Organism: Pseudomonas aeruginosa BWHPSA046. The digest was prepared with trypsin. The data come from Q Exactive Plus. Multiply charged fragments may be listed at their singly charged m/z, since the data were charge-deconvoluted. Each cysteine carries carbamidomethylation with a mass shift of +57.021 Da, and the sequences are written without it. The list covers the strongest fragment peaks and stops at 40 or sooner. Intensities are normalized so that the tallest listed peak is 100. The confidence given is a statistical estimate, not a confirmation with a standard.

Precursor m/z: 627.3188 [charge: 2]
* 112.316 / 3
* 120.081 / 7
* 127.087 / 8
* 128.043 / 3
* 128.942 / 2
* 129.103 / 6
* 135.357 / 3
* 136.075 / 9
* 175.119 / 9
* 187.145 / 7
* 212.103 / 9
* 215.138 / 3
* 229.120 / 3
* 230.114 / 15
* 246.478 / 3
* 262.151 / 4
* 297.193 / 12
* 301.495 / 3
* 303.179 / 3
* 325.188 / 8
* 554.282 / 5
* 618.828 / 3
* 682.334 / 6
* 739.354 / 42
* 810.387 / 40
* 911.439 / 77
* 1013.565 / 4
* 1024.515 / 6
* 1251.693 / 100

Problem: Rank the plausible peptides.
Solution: AGTITAGCFLSR (prob. 99%)

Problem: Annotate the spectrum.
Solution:
m/z 120.081: imm(F)
m/z 175.119: y1
m/z 187.145: internal TI-CO
m/z 212.103: b3-H2O
m/z 215.138: internal TI
m/z 230.114: b3
m/z 262.151: y2
m/z 325.188: b4-H2O
m/z 682.334: y5
m/z 739.354: y6
m/z 810.387: y7
m/z 911.439: y8
m/z 1024.515: y9

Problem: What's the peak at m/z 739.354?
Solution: That's y6 at m/z 739.354, in other words the last 6 residues (GCFLSR), charge 1+.

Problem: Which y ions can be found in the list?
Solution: y1, y2, y5, y6, y7, y8 and y9.